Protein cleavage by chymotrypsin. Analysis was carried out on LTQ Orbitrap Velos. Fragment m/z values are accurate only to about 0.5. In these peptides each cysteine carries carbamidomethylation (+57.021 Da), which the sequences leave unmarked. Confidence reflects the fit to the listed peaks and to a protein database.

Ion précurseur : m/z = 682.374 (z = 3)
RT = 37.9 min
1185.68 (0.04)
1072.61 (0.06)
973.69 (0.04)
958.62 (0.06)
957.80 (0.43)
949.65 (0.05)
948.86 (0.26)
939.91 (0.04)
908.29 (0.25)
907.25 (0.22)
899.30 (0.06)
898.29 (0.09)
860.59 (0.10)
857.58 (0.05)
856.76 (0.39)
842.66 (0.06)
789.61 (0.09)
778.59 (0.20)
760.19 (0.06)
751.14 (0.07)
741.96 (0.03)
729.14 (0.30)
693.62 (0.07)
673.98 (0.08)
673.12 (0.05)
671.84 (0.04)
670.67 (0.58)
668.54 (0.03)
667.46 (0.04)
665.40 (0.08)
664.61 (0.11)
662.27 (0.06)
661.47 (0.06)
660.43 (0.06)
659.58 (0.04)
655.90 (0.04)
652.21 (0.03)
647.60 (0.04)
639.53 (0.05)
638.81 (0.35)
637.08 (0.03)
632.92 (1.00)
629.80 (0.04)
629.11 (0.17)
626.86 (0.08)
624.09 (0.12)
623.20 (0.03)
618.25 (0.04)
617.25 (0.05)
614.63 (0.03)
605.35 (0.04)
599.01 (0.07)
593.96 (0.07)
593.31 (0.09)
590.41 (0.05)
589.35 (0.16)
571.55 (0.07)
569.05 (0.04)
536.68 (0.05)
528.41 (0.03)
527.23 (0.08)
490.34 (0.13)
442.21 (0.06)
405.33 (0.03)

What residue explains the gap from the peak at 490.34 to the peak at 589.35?
The distance between the peaks is 99.01, which fits the residue mass of valine (V), 99.07.

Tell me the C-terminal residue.
L/I (leucine or isoleucine).

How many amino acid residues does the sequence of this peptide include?
The peptide is 19 residues long.

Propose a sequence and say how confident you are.
LVSNISACQVIAEAVRTTL - confident, 99%

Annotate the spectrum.
490.34  y4
589.35  y5
660.43  y6
789.61  y7
860.59  y8
527.23  b5
1185.68  b11
593.31  b11 2+
629.11  b12 2+
729.14  b14 2+
778.59  b15 2+
856.76  b16 2+
907.25  b17 2+
957.80  b18 2+
908.29  y17-H2O 2+
667.46  b7-H2O
898.29  b17-H2O 2+
528.41  b5 iso1
590.41  y5 iso1

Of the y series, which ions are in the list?
y4, y5, y6, y7 and y8.

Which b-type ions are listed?
b5, b11, b12, b14, b15, b16, b17 and b18.

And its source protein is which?
T-complex protein 1 subunit eta (CCT7, Q99832), residues 22 to 40.